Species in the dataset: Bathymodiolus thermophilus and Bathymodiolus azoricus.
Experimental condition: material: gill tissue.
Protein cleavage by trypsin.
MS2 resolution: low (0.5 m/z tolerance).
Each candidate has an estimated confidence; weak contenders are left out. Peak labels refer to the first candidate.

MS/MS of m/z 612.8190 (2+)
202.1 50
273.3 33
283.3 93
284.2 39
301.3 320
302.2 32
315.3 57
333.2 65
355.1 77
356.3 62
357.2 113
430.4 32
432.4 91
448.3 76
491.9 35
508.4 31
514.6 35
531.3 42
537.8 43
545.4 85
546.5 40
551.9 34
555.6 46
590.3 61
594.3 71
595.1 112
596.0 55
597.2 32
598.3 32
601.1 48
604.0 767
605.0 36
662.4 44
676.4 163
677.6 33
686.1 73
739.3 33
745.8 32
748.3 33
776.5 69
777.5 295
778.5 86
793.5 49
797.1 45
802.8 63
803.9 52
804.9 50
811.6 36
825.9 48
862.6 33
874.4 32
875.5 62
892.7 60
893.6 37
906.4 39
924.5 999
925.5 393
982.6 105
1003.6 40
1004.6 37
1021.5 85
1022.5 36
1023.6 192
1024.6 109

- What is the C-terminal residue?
  Lysine [K].

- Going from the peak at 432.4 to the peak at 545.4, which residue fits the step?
  Observed 113.0, residue mass 113.1, matched to leucine or isoleucine (L/I).

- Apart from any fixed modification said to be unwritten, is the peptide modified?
  No, none.

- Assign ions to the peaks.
  202.1 is b2 | 283.3 is b3-H2O | 301.3 is b3 | 333.2 is y3 | 432.4 is y4 | 448.3 is b4 | 531.3 is b5-H2O | 545.4 is y5 | 546.5 is y5 iso1 | 604.0 is prec-H2O^2 | 662.4 is b6-H2O | 676.4 is y6 | 677.6 is y6 iso1 | 776.5 is b7-NH3 | 777.5 is y7 | 778.5 is y7 iso1 | 793.5 is b7 | 875.5 is b8-NH3 | 906.4 is y8-H2O | 924.5 is y8 | 925.5 is y8 iso1 | 1003.6 is b9-H2O | 1021.5 is b9 | 1022.5 is b9 iso1 | 1023.6 is y9 | 1024.6 is y9 iso1

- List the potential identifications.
  1) NSVFTMLVEGK 99%

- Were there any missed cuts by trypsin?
  It has none.